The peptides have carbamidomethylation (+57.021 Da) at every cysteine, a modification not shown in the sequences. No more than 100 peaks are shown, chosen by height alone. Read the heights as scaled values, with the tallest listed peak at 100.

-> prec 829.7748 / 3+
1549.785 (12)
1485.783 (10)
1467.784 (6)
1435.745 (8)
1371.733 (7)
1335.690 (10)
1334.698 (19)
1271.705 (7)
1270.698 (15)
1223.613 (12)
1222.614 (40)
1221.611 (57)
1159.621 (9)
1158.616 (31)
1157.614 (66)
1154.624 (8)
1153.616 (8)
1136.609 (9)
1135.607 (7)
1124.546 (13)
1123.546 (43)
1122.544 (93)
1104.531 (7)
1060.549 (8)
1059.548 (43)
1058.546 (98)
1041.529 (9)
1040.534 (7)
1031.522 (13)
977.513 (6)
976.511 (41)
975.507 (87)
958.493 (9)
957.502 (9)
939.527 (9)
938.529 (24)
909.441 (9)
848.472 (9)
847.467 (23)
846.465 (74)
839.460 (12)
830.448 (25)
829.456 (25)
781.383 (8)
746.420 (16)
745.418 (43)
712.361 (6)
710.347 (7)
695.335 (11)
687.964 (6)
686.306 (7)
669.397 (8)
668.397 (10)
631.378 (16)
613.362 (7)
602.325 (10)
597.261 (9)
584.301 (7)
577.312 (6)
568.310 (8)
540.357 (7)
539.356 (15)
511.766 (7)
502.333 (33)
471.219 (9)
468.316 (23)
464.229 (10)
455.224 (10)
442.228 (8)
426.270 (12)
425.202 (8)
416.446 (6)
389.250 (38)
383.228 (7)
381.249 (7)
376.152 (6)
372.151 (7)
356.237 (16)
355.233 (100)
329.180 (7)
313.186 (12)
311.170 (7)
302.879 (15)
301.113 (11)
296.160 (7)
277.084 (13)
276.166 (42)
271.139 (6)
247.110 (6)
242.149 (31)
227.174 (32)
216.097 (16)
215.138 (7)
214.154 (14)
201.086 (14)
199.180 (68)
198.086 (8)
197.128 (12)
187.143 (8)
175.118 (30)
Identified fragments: {"175.118": "y1", "187.143": "internal TL-28", "197.128": "internal TL-18", "198.086": "internal NT-18", "199.180": "a2", "201.086": "internal AE", "214.154": "internal IQ-28", "215.138": "internal TL", "216.097": "internal NT", "227.174": "b2", "242.149": "internal IQ", "247.110": "internal VM(ox)", "271.139": "internal GNV", "276.166": "y2", "277.084": "internal M(ox)E", "301.113": "internal EGN", "311.170": "internal NTL-18", "313.186": "internal QLA", "329.180": "internal NTL", "355.233": "b3", "356.237": "b3 13C", "372.151": "internal AEGN", "376.152": "internal VM(ox)E", "389.250": "y3", "426.270": "internal IQLA", "442.228": "internal QLAE", "468.316": "b4", "502.333": "y4", "539.356": "b5", "540.357": "b5 13C", "613.362": "y5-18", "631.378": "y5", "668.397": "b6", "669.397": "b6 13C", "745.418": "y6", "746.420": "y6 13C", "839.460": "b8", "846.465": "y7", "847.467": "y7 13C", "848.472": "y7 13C2", "938.529": "b9", "939.527": "b9 13C", "957.502": "y8-18", "975.507": "y8", "976.511": "y8 13C", "977.513": "y8 13C2", "1058.546": "y9-64", "1059.548": "y9-64 13C", "1060.549": "y9-64 13C2", "1104.531": "y9-18", "1122.544": "y9", "1123.546": "y9 13C", "1124.546": "y9 13C2", "1135.607": "b11-18", "1136.609": "b11-18 13C", "1153.616": "b11", "1154.624": "b11 13C", "1157.614": "y10-64", "1158.616": "y10-64 13C", "1159.621": "y10-64 13C2", "1221.611": "y10", "1222.614": "y10 13C", "1223.613": "y10 13C2", "1270.698": "y11-64", "1271.705": "y11-64 13C", "1334.698": "y11", "1335.690": "y11 13C", "1435.745": "y12", "1485.783": "y13-64", "1549.785": "y13"}
Top candidate: LIQLAEGNVNTLVM(ox)ETNELLTR (0.99)
Mods: oxidation on M14 | Calculated monoisotopic mass: 2486.3050 Da | Share of listed intensity explained: 85% | Bonds covered: 19 of 21 | From protein: Laminin subunit alpha-2 (Lama2, Q60675) | Residues: 1628-1649 | Protein's organism: Mus musculus | Measured neutral mass: 2486.303 Da | Order not fixed by the main ion series: G7-N8

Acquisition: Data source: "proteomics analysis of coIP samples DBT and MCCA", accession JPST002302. Sample source (organism): Mus musculus. Sample details: genotype: wild type; treatment: anti-MCCA antibody pull-down. Peptides were generated by digestion with trypsin. Peptides were fragmented with HCD and the spectra were recorded on Q Exactive.